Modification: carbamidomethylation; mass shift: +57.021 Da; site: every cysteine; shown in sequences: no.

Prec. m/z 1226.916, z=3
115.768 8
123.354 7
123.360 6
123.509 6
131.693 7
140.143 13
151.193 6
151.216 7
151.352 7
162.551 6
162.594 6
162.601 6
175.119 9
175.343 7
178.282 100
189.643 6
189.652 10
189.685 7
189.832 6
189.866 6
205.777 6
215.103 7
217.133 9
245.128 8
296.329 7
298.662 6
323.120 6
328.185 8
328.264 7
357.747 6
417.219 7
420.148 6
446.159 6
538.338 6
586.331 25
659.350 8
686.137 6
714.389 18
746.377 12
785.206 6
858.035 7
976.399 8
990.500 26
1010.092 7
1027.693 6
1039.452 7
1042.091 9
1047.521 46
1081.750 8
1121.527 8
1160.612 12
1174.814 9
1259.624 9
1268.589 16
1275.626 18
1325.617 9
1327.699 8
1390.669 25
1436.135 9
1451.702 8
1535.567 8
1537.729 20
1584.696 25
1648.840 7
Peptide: SPEEVFREFFGSGDPFAELFDDLGPFSELQNR
Probability: 0.90
Formula: C168H236N40O54; Calculated mass: 3677.6951 Da; Explained intensity: 33%; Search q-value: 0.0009; Protein: DnaJ homolog subfamily B member 2 (DNAJB2, P25686); Protein positions: 98-129; Organism: Homo sapiens; Residues whose order the peaks leave open: S1-F9, S12-D14, P15-L19, P25-F26, E28-L29, Q30-N31
Ions assigned:
115.768 8 none
123.354 7 none
123.360 6 none
123.509 6 none
131.693 7 none
140.143 13 none
151.193 6 none
151.216 7 none
151.352 7 none
162.551 6 none
162.594 6 none
162.601 6 none
175.119 9 y1
175.343 7 none
178.282 100 none
189.643 6 none
189.652 10 none
189.685 7 none
189.832 6 none
189.866 6 none
205.777 6 none
215.103 7 none
217.133 9 none
245.128 8 none
296.329 7 none
298.662 6 none
323.120 6 none
328.185 8 none
328.264 7 none
357.747 6 none
417.219 7 y3
420.148 6 none
446.159 6 none
538.338 6 none
586.331 25 none
659.350 8 y5
686.137 6 none
714.389 18 none
746.377 12 y6
785.206 6 none
858.035 7 none
976.399 8 none
990.500 26 y8
1010.092 7 none
1027.693 6 none
1039.452 7 none
1042.091 9 none
1047.521 46 y9
1081.750 8 none
1121.527 8 b9
1160.612 12 y10
1174.814 9 none
1259.624 9 none
1268.589 16 b10
1275.626 18 y11
1325.617 9 b11
1327.699 8 none
1390.669 25 y12
1436.135 9 none
1451.702 8 none
1535.567 8 none
1537.729 20 y13
1584.696 25 b14
1648.840 7 none

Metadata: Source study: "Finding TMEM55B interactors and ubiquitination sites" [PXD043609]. The sample under study is from Homo sapiens. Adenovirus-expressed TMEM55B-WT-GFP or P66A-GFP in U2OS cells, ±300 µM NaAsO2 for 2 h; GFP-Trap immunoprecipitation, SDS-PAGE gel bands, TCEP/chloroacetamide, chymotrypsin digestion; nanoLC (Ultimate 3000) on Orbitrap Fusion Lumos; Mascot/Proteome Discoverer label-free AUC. Recorded for this sample: strain: U2OS; material: cells; genotype: overexpression of TMEM55B-GFP; extract: GFP immunoprecipitation, gel bands. The instrument in this experiment was Orbitrap Fusion Lumos; ions were fragmented by HCD.